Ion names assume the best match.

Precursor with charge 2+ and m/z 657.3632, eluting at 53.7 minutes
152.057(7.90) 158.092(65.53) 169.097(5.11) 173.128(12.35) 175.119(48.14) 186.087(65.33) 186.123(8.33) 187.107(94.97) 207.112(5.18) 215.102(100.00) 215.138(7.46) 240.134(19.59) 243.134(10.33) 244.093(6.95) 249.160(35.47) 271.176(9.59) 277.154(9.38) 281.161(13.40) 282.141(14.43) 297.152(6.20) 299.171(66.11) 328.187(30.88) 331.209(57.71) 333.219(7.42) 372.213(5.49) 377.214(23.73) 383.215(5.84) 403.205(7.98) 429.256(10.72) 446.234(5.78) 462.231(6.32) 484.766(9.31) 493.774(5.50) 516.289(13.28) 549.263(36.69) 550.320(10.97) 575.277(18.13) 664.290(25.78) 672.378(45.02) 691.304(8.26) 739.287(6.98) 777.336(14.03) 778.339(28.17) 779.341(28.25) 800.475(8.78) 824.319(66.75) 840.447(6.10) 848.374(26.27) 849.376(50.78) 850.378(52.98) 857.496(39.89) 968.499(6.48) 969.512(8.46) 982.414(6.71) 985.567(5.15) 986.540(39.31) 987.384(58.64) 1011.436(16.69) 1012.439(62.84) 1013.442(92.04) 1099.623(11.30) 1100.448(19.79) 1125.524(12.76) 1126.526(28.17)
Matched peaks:
175.119: y(1) +R
403.205: y(3) +NN
516.289: y(4) +L
672.378: y(6) +GV
800.475: y(7) +K
857.496: y(8) +G
429.256: y(8)²⁺
986.540: y(9) +E
493.774: y(9)²⁺
1099.623: y(10) +I
550.320: y(10)²⁺
215.102: b(2) +DV
328.187: b(3) +I
158.092: y(1)-NH3
969.512: y(9)-NH3
484.766: y(9)-H2O²⁺
187.107: a(2)
Interpretation: DVIEGKGVLNNR
Confidence: secure, 99%
Modified residues: none; Elemental formula: C55H96N18O19; Calculated mass: 1312.7099 Da; Bonds covered: 8 of 11; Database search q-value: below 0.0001; Organism: Ruegeria pomeroyi; Precursor neutral mass: 1312.712 Da; Residues whose order the peaks leave open: D1-V2, G7-V8
Likely also present: DVLYC(cam)DGDTTR (2+, m/z 657.79): y(3) 377.214, y(5) 549.263, y(6) 664.290, y(7) 824.319, y(8) 987.384

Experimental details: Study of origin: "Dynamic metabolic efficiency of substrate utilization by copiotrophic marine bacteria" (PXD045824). Species listed for the study: Alteromonas macleodii and Ruegeria pomeroyi DSS-3. Sample details: strain: DSS-3; material: cells; medium: glucose + acetate. Proteins were proteolysed with trypsin. What were the spectra measured on? Orbitrap Fusion.